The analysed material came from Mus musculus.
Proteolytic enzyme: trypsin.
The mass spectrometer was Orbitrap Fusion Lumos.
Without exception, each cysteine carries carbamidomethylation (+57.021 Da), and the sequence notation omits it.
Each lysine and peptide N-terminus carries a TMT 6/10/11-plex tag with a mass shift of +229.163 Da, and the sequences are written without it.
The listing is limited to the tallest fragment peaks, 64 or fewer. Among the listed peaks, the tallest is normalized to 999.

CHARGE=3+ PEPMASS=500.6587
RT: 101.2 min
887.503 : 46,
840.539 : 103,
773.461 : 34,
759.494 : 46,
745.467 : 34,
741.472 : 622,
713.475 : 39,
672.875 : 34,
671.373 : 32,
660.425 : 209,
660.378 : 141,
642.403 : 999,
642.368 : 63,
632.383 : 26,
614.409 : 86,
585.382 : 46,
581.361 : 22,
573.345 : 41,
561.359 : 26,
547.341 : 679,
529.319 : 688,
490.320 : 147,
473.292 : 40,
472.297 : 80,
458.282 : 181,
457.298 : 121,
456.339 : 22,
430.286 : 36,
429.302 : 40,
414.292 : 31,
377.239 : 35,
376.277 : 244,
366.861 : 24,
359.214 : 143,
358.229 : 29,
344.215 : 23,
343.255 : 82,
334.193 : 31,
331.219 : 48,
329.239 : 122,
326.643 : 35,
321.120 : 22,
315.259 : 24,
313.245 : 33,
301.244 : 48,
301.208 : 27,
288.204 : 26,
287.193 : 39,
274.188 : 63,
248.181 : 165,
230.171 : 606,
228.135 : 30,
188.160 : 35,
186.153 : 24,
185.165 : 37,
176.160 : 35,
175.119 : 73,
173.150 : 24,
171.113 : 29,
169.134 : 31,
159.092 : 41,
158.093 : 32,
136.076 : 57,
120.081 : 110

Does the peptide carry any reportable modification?
No modifications to list.

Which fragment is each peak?
- 171.113: VA internal
- 230.171: whole tag
- 331.219: a1+
- 359.214: b1+
- 376.277: y1+
- 430.286: a2+
- 458.282: b2+
- 473.292: y2-NH3+
- 490.320: y2+
- 529.319: b3+
- 547.341: y3+
- 614.409: a4+
- 642.403: b4+
- 660.425: y4+
- 713.475: a5+
- 741.472: b5+
- 759.494: y5+
- 840.539: b6+

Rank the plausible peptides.
EVAIVVLGNK
Certainty: almost certain

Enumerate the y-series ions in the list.
y1, y2, y3, y4 and y5.

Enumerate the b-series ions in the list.
b1, b2, b3, b4, b5 and b6.

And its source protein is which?
NF-kappa-B inhibitor-interacting Ras-like protein 1 (Nkiras1, Q8CEC5), residues 112 to 121.